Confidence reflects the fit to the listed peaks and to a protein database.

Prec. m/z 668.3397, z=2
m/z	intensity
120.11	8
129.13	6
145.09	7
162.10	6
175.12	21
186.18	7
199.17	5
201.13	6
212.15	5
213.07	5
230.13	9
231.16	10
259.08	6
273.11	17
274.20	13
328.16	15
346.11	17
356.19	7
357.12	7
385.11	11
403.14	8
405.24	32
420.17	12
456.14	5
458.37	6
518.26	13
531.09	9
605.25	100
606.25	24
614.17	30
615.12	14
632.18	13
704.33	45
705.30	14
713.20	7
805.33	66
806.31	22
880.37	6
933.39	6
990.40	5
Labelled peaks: F immonium 120.11; y1 175.12; a2 231.16; b2 259.08; b3-H2O 328.16; b3 346.11; b4-H2O 385.11; b4 403.14; y3 405.24; y8-H2O²⁺ 458.37; y4 518.26; b5 531.09; y5 605.25; y5 isotope 606.25; b6-H2O 614.17; b6-H2O isotope 615.12; b6 632.18; y6 704.33; y6 isotope 705.30; b7-H2O 713.20; y7 805.33; y7 isotope 806.31; y8 933.39; y9 990.40
Putative peptide: (pyro)-QFSGQTVSIMVR (0.99)
Precursor error: -0.3 ppm
Bond coverage: 9 of 11
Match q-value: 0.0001
From protein: GEO08380p1 (RPA3, Q9VYW3)
Protein positions: 17-28
Taxon: Drosophila melanogaster

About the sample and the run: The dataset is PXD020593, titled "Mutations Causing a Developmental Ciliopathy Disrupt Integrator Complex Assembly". The study's record names Drosophila melanogaster and Homo sapiens. Nuclear extracts, anti-FLAG agarose immunoprecipitation, S-Trap digestion with trypsin; nanoLC-MS/MS on C18 PepMap column, Orbitrap Fusion, positive mode top-speed DDA with ion-trap CID MS/MS, label free. The sample: strain: S2. Cleaved with trypsin. Spectra from Orbitrap Fusion. The fragment scans are low resolution (about ±0.5 m/z).